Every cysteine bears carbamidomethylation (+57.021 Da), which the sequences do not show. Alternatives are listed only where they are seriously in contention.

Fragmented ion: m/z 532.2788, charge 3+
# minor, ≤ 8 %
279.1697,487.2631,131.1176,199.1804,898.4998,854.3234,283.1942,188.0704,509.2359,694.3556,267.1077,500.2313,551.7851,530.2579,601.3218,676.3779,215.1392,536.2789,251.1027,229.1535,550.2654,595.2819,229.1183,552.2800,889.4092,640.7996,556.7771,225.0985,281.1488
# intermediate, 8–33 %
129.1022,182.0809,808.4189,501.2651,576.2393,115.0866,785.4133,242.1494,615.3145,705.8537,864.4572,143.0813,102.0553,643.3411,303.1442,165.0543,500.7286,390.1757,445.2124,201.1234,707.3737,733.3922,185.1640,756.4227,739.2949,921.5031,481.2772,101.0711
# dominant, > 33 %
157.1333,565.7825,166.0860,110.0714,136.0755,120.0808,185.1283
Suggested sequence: ALLQTHDVVAHEVY
Reliability: 0.60
Ions assigned:
101.0711	imm(Q)
102.0553	imm(E)
110.0714	imm(H)
136.0755	imm(Y)
157.1333	a2
182.0809	y1
185.1283	b2
281.1488	y2
640.7996	y11-NH3(2+)
705.8537	y12(2+)
707.3737	b13(2+)

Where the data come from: The biological source of the sample is Homo sapiens. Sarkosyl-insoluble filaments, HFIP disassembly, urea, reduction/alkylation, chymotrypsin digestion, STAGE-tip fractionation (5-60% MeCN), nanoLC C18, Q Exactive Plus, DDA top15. The sample: material: prefrontal cortex, sarkosyl-insoluble filament extract; clinical group: FTLD-TDP type C; extract: sarkosyl-insoluble, chymotrypsin digest; fraction: 2. The protease here was chymotrypsin. Instrument used: Q Exactive Plus. Fragmentation used: HCD.